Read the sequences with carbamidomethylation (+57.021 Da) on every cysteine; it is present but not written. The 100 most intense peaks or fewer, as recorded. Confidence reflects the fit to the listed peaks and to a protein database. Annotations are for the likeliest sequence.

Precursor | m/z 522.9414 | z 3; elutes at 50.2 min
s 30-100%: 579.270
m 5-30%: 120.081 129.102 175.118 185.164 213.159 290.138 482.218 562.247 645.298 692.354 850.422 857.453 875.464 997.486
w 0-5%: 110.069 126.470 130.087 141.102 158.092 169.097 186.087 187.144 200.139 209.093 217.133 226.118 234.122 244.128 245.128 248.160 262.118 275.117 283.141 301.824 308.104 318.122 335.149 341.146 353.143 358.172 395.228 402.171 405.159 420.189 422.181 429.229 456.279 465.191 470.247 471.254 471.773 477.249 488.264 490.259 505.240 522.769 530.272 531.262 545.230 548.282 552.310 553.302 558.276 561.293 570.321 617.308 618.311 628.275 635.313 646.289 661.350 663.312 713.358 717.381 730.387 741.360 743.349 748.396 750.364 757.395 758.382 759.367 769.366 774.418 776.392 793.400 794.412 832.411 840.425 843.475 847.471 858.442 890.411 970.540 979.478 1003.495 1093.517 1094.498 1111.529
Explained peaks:
175.12  y1
335.15  y2
482.22  y3
579.27  y4
290.14  y4++
692.35  y5
793.40  y6
850.42  y7
997.49  y8
1111.53  y9
213.16  b2
456.28  b4
570.32  b5
774.42  b7
875.46  b8
158.09  y1-NH3
318.12  y2-NH3
465.19  y3-NH3
562.25  y4-NH3
832.41  y7-H2O
979.48  y8-H2O
1093.52  y9-H2O
1094.50  y9-NH3
552.31  b5-H2O
553.30  b5-NH3
857.45  b8-H2O
858.44  b8-NH3
429.23  b8-H2O++
970.54  b9-H2O
185.16  a2
847.47  a8
217.13  int. PF-CO
234.12  int. NF-CO
244.13  int. DK
245.13  int. PF
262.12  int. NF
308.10  int. FC
358.17  int. DKN
405.16  int. PFC
420.19  int. NFGT
471.25  int. IDKN
505.24  int. DKNF
120.08  immonium F
Peptide candidates:
1. VIDKNFGTLPFCR (confidence 99%)
Mods: only the fixed ones
Bonds covered: 10 of 12
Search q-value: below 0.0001
From protein: Methionine aminopeptidase 2 (SMACR_05580, A0A8S8ZGL3)
Residues: 365-377
Organism: Sordaria macrospora
Neutral mass: 1565.802 Da
Order taken from the database: V1-I2, D3-K4

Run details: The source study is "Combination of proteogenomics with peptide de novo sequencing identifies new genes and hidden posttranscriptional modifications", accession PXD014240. This one is from Sordaria macrospora. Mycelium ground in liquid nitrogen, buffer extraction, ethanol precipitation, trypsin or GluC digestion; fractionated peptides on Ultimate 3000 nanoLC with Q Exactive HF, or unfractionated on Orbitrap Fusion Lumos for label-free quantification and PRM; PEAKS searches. Peptides were generated by digestion with trypsin.